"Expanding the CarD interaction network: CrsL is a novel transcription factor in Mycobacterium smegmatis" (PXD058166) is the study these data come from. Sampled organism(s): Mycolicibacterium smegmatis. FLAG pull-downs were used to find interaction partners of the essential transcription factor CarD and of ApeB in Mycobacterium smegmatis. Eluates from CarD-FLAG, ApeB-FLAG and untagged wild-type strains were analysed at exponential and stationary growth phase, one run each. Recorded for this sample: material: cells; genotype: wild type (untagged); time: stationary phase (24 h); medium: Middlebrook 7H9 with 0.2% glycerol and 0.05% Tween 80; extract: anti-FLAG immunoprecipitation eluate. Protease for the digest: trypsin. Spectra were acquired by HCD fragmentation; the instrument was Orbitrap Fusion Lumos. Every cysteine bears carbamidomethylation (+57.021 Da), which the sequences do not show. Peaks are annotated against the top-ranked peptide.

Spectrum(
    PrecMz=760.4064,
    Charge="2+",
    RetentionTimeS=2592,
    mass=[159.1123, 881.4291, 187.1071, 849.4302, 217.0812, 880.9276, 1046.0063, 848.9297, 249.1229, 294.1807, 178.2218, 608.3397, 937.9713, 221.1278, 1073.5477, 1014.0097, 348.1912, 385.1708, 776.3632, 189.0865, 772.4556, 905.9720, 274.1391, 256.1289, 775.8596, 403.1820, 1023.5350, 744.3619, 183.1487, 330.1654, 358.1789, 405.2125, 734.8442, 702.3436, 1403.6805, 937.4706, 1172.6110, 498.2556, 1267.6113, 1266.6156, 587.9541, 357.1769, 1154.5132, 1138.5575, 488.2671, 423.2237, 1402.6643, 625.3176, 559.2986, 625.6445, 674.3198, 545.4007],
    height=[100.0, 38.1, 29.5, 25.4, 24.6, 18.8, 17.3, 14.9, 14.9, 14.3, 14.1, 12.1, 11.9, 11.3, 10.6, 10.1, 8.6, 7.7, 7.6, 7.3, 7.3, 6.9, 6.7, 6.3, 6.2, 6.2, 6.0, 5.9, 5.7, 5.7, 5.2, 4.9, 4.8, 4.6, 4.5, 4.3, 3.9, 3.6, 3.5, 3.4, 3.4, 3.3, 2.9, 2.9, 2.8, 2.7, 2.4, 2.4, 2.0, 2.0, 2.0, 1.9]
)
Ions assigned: {"772.4556": "y8", "1073.5477": "y11 +GDE", "1172.6110": "y12 +V", "249.1229": "b2 +TF", "348.1912": "b3 +V", "221.1278": "a2"}
Best candidate: TFVVGDEPSAASLVK
Estimated probability: 0.90
Bond coverage: 4 of 14; Stretches of unproven order: T1-F2, G5-E7, P8-K15